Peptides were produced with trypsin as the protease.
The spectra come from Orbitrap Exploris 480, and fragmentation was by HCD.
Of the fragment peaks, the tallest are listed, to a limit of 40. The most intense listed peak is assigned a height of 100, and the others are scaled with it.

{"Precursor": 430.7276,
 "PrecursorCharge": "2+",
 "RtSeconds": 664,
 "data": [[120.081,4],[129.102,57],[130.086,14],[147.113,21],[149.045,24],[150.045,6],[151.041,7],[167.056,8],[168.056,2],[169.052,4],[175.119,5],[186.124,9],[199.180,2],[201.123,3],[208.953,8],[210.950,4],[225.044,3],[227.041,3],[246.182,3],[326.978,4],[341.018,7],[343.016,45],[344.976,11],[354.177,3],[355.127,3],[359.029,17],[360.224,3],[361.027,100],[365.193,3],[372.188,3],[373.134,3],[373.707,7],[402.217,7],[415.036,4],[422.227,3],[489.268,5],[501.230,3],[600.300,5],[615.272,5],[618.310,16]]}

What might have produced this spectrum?
NKEIDNK - very high, 98%

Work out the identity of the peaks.
147.113 is y1, 489.268 is y4, 618.310 is y5, 373.707 is y6²⁺, 372.188 is b3, 600.300 is b5, 129.102 is y1-H2O, 130.086 is y1-NH3, 365.193 is y6-NH3²⁺, 354.177 is b3-H2O

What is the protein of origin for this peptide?
Transmembrane protein (Q8LFB0), residues 326 to 332 (shared; other genes: 3).